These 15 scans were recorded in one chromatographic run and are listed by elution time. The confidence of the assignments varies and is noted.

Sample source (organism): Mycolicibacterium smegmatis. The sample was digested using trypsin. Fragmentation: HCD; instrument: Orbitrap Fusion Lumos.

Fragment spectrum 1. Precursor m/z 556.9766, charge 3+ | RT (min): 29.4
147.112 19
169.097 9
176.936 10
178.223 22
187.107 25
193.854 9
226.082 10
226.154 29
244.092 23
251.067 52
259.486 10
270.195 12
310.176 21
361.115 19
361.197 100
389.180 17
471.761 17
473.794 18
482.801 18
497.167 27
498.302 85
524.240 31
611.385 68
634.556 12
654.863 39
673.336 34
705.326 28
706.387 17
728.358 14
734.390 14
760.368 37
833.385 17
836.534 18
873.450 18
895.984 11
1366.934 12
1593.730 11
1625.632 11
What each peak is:
m/z 361.197: y2
m/z 705.326: y5
m/z 833.385: y6
m/z 270.195: b2
m/z 498.302: b4
m/z 611.385: b5
m/z 836.534: b7
m/z 482.801: b8^2
m/z 654.863: b11^2
m/z 473.794: b8-H2O^2
m/z 226.154: int PK
Interpretation: RILDIPKQQTDWR
Certainty: 99%
Elemental formula: C74H121N23O21
Theoretical neutral mass: 1667.9107 Da
Matched intensity: 46%
Cleavages seen: 6 of 12
Neutral mass: 1667.908 Da

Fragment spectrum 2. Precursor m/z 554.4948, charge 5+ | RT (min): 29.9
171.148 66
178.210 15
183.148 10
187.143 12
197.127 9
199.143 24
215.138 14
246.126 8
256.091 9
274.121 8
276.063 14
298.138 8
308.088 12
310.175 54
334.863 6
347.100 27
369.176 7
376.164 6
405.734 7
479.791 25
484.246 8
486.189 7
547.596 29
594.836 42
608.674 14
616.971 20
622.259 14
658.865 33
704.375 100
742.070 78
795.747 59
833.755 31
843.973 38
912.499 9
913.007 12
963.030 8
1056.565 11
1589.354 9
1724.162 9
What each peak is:
m/z 479.791: y8^2
m/z 594.836: y10^2
m/z 658.865: y11^2
m/z 843.973: y15^2
m/z 912.499: y16^2
m/z 608.674: y16^3
m/z 963.030: y17^2
m/z 704.375: y19^3
m/z 742.070: y20^3
m/z 833.755: y22^3
m/z 199.143: b2
m/z 171.148: a2
m/z 187.143: int LT-CO
m/z 197.127: int LT-H2O
m/z 215.138: int LT
m/z 246.126: int C[Carbamidomethyl]L-CO
m/z 274.121: int C[Carbamidomethyl]L
m/z 276.063: int DC[Carbamidomethyl]
m/z 347.100: int ADC[Carbamidomethyl]
m/z 913.007: y16^2+i
Interpretation: VVADC[Carbamidomethyl]LGETHGLTVQTEIRKESVAR
Certainty: 90%
Elemental formula: C116H198N36O40S
Theoretical neutral mass: 2767.4287 Da
Matched intensity: 66%
Cleavages seen: 10 of 24
Neutral mass: 2767.438 Da

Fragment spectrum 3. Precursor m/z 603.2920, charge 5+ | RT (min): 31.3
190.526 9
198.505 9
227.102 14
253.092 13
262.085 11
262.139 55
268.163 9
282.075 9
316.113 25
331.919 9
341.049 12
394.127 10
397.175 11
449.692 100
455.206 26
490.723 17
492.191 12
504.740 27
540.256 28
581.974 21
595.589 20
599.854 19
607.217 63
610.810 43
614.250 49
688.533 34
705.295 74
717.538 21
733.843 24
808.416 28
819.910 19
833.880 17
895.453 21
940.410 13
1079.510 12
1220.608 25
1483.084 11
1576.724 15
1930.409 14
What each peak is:
m/z 808.416: y7
m/z 895.453: y8
m/z 1220.608: y11
m/z 610.810: y11^2
m/z 733.843: y13^2
m/z 833.880: y15^2
m/z 262.139: b5^2
m/z 455.206: b9^2
m/z 504.740: b10^2
m/z 1079.510: b11
m/z 540.256: b11^2
m/z 268.163: int VAP
m/z 316.113: int GEE
Interpretation: HAKGEEGAEVAPGLAEDMPEVSPDGKTYK
Certainty: 90%
Elemental formula: C129H202N34O47S
Theoretical neutral mass: 3011.4182 Da
Matched intensity: 36%
Cleavages seen: 9 of 28
Neutral mass: 3011.424 Da

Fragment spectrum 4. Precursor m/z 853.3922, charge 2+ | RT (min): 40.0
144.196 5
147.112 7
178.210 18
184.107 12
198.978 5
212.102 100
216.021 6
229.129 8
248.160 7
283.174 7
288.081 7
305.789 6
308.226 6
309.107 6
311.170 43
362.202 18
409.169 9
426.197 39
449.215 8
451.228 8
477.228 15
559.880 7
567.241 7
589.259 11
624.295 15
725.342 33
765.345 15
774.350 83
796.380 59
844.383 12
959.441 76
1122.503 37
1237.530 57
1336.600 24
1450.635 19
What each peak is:
m/z 147.112: y1
m/z 248.160: y2
m/z 362.202: y3
m/z 477.228: y4
m/z 624.295: y5
m/z 725.342: y6
m/z 796.380: y7
m/z 959.441: y8
m/z 1122.503: y9
m/z 1237.530: y10
m/z 1336.600: y11
m/z 1450.635: y12
m/z 774.350: y13^2
m/z 765.345: y13-H2O^2
m/z 451.228: b5-H2O
m/z 567.241: b6-NH3
m/z 844.383: precursor-H2O^2
m/z 184.107: int PN-CO
m/z 212.102: int PN
m/z 311.170: int PNV
m/z 426.197: int PNVD
m/z 589.259: int PNVDY
Interpretation: GTPNVDYYATFDNTK
Certainty: 99%
Elemental formula: C76H108N18O27
Theoretical neutral mass: 1704.7631 Da
Matched intensity: 88%
Cleavages seen: 13 of 14
Neutral mass: 1704.770 Da

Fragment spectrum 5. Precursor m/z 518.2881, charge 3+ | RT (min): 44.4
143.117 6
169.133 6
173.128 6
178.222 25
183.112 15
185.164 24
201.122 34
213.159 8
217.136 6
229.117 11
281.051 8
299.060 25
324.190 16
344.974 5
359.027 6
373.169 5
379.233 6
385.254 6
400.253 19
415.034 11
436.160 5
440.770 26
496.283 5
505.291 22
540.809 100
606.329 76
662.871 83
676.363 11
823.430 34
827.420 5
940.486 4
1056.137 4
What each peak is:
m/z 385.254: y3
m/z 440.770: y7^2
m/z 505.291: y8^2
m/z 540.809: y9^2
m/z 606.329: y10^2
m/z 662.871: y11^2
m/z 229.117: b2
m/z 496.283: y4-H2O
m/z 324.190: b3-H2O
m/z 201.122: a2
m/z 185.164: int VL-CO
m/z 213.159: int VL
Interpretation: EVLMAELRPELPR
Certainty: 99%
Elemental formula: C68H117N19O20S
Theoretical neutral mass: 1551.8443 Da
Matched intensity: 66%
Cleavages seen: 6 of 12
Neutral mass: 1551.842 Da

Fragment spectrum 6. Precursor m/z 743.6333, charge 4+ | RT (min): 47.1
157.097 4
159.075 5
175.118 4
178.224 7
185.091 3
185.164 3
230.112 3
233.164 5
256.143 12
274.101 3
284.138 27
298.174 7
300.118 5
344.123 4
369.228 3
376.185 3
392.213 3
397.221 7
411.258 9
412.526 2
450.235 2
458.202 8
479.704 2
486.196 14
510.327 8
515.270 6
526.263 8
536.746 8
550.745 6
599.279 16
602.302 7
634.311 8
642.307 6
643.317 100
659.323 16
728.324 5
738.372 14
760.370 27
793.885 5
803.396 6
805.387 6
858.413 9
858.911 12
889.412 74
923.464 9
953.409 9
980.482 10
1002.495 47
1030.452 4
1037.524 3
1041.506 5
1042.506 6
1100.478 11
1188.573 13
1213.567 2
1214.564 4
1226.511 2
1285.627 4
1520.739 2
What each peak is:
m/z 175.118: y1
m/z 805.387: y7
m/z 1041.506: y9
m/z 738.372: y13^2
m/z 923.464: y16^2
m/z 980.482: y17^2
m/z 185.091: b2
m/z 298.174: b3
m/z 411.258: b4
m/z 510.327: b5
m/z 793.885: y14-H2O^2
m/z 858.413: y15-NH3^2
m/z 157.097: a2
m/z 858.911: y15-NH3^2+i
m/z 1042.506: y9+i
Interpretation: SPILVGGQM[Oxidation]LNLQEPSHLHVMGEVVDR
Certainty: 90%
Elemental formula: C128H211N37O40S2
Theoretical neutral mass: 2970.5055 Da
Matched intensity: 18%
Cleavages seen: 10 of 26
Neutral mass: 2970.504 Da
Looks chimeric with: SDPWIETGSGPWR (2+, m/z 744.35): b3 300.118, b4 486.196, y4 515.270, b5 599.279, y5 602.302, y6 659.323, b6 728.324, y7 760.370, y8 889.412, y9 1002.495, y10 1188.573, y11 1285.627

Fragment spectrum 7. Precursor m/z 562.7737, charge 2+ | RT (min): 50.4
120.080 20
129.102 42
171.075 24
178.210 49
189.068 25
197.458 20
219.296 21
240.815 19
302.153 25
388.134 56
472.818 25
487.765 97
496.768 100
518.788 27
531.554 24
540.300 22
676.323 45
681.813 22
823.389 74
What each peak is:
m/z 676.323: y6
m/z 823.389: y7
m/z 189.068: b2
m/z 302.153: b3
m/z 120.080: F immonium
Interpretation: MGIFDSIADR
Certainty: 90%
Elemental formula: C48H77N13O16S
Theoretical neutral mass: 1123.5332 Da
Matched intensity: 26%
Cleavages seen: 3 of 9
Neutral mass: 1123.533 Da

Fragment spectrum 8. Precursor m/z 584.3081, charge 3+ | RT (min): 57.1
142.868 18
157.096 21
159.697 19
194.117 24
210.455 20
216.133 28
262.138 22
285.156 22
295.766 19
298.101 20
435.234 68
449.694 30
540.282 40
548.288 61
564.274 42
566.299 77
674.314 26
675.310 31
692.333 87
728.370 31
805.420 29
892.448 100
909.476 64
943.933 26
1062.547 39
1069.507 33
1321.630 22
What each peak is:
m/z 435.234: y3
m/z 564.274: y4
m/z 692.333: y5
m/z 805.420: y6
m/z 892.448: y7
m/z 1062.547: y9
m/z 157.096: b2
m/z 285.156: b3
m/z 674.314: y5-H2O
m/z 675.310: y5-NH3
m/z 728.370: b8-H2O
Interpretation: GVQGSFLGISLQEPYR
Certainty: 99%
Elemental formula: C79H123N21O24
Theoretical neutral mass: 1749.9050 Da
Matched intensity: 49%
Cleavages seen: 8 of 15
Neutral mass: 1749.902 Da

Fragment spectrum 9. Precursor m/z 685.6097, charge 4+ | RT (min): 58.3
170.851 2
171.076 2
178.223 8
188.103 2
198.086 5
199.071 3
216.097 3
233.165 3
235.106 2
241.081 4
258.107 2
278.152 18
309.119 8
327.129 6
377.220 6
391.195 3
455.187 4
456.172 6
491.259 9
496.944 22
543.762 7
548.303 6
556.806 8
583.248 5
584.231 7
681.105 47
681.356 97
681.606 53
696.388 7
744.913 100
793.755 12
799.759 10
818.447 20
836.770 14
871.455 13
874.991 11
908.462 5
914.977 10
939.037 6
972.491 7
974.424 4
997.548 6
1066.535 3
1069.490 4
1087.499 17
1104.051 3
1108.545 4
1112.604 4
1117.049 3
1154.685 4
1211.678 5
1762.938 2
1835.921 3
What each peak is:
m/z 278.152: y2
m/z 377.220: y3
m/z 696.388: y12^2
m/z 744.913: y13^2
m/z 496.944: y13^3
m/z 818.447: y14^2
m/z 874.991: y15^2
m/z 939.037: y16^2
m/z 216.097: b2
m/z 198.086: b2-H2O
m/z 199.071: b2-NH3
m/z 327.129: b3-NH3
m/z 455.187: b4-H2O
m/z 456.172: b4-NH3
m/z 583.248: b5-H2O
m/z 584.231: b5-NH3
m/z 974.424: b8-NH3
m/z 1087.499: b9-NH3
m/z 543.762: b9-H2O^2
m/z 1117.049: b19-NH3^2
m/z 188.103: a2
m/z 681.105: precursor-H2O^4
m/z 681.356: precursor-NH3^4
m/z 258.107: int QE
m/z 391.195: int FDK
m/z 681.606: precursor-NH3^4+i
Interpretation: QSQEQFDKLFPGFRTEPLTLVMK
Certainty: 90%
Elemental formula: C125H195N31O36S
Theoretical neutral mass: 2738.4102 Da
Matched intensity: 75%
Cleavages seen: 8 of 22
Neutral mass: 2738.410 Da

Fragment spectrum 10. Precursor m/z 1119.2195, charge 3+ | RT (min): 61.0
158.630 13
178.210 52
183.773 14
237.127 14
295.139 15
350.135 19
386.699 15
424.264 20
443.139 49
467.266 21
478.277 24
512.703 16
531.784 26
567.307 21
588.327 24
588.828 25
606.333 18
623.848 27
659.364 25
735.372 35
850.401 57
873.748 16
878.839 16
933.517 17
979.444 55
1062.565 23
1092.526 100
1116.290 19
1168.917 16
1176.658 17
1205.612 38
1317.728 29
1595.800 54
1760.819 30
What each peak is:
m/z 478.277: y4
m/z 606.333: y5
m/z 735.372: y6
m/z 850.401: y7
m/z 979.444: y8
m/z 1092.526: y9
m/z 1205.612: y10
m/z 1760.819: y15
m/z 424.264: b4
m/z 933.517: b10
m/z 467.266: b10^2
m/z 1062.565: b11
m/z 531.784: b11^2
m/z 588.327: b12^2
m/z 623.848: b13^2
m/z 1317.728: b14
m/z 659.364: b14^2
m/z 1595.800: b16
m/z 350.135: int AYD
m/z 443.139: int DPDD
m/z 588.828: b12^2+i
Interpretation: GRPLPGGGQIELAAYDPDDDLILEDEQGFVR
Certainty: 90%
Elemental formula: C147H227N39O51
Theoretical neutral mass: 3354.6368 Da
Matched intensity: 75%
Cleavages seen: 14 of 30
Neutral mass: 3354.637 Da

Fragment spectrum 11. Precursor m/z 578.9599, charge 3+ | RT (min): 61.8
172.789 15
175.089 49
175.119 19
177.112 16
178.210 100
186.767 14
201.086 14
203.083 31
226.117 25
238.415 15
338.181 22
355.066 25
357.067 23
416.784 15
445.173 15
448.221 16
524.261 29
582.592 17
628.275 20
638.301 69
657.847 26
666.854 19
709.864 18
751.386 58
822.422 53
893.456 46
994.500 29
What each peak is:
m/z 175.119: y1
m/z 338.181: y2
m/z 524.261: y3
m/z 638.301: y4
m/z 751.386: y5
m/z 822.422: y6
m/z 893.456: y7
m/z 994.500: y8
m/z 666.854: y12^2
m/z 203.083: b2
m/z 628.275: b7
m/z 657.847: y12-H2O^2
m/z 175.089: a2
m/z 201.086: int AE
m/z 226.117: int PGA
Interpretation: AMAEPGALTAALNWYR
Certainty: 99%
Elemental formula: C78H119N21O22S
Theoretical neutral mass: 1733.8559 Da
Matched intensity: 64%
Cleavages seen: 11 of 15
Neutral mass: 1733.858 Da

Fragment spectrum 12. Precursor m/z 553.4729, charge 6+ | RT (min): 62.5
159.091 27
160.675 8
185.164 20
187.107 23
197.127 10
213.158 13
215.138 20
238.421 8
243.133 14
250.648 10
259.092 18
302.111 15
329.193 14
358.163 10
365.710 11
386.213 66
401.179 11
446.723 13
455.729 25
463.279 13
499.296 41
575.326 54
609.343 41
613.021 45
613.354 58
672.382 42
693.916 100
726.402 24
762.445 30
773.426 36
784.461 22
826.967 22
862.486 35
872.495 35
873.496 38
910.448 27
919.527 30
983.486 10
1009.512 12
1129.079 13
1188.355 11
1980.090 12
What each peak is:
m/z 693.916: y12^2
m/z 762.445: y13^2
m/z 826.967: y14^2
m/z 862.486: y15^2
m/z 575.326: y15^3
m/z 613.021: y16^3
m/z 609.343: b5
m/z 910.448: b7
m/z 455.729: b7^2
m/z 1009.512: b8
m/z 446.723: b7-H2O^2
m/z 401.179: int VWD
m/z 159.091: W immonium
m/z 613.354: y16^3+i
Interpretation: QRPQVWDVLEEVIAEHPVLLNRAPTLHR
Certainty: 90%
Elemental formula: C149H239N45O41
Theoretical neutral mass: 3314.8000 Da
Matched intensity: 46%
Cleavages seen: 8 of 27
Neutral mass: 3314.794 Da
Looks chimeric with: FGRLDALVLTALGGPR (3+, m/z 552.66): y3 329.193, y4 386.213, y5 499.296, b7 773.426, y8 784.461, b8 872.495

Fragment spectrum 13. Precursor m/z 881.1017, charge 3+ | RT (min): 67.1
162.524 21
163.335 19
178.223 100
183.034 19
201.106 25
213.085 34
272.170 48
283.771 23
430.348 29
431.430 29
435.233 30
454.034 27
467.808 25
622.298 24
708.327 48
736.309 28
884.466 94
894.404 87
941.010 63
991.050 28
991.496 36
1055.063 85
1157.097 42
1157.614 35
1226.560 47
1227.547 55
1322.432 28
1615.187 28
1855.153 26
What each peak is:
m/z 272.170: y2
m/z 435.233: y3
m/z 708.327: y6
m/z 894.404: y7
m/z 1226.560: y10
m/z 991.496: b9
Interpretation: VSKGNQFVMPDLVGQFWSDAYPR
Certainty: 90%
Elemental formula: C121H177N31O34S
Theoretical neutral mass: 2640.2795 Da
Matched intensity: 25%
Cleavages seen: 6 of 22
Neutral mass: 2640.283 Da

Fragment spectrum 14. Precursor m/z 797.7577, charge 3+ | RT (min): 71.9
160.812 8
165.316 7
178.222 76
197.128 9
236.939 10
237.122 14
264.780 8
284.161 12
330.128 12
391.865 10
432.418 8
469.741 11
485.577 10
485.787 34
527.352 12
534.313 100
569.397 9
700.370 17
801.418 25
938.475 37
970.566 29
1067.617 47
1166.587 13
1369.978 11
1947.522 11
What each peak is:
m/z 527.352: y5
m/z 970.566: y10
m/z 485.787: y10^2
m/z 1067.617: y11
m/z 534.313: y11^2
m/z 237.122: a2
Interpretation: TYGGLLVDEQFTPPGFAAPLGLK
Certainty: 60%
Neutral mass: 2390.251 Da

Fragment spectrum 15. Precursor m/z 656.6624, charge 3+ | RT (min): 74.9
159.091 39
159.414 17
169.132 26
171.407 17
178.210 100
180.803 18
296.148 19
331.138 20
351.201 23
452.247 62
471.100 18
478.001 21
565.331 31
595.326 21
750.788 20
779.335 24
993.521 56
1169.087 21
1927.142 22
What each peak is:
m/z 351.201: y3
m/z 452.247: y4
m/z 565.331: y5
m/z 993.521: y9
m/z 595.326: y11^2
m/z 331.138: b3
m/z 779.335: b7
m/z 159.091: W immonium
Interpretation: SGWYGLDPVEADLLTFGK
Certainty: 90%
Elemental formula: C92H134N20O28
Theoretical neutral mass: 1966.9676 Da
Matched intensity: 48%
Cleavages seen: 6 of 17
Neutral mass: 1966.965 Da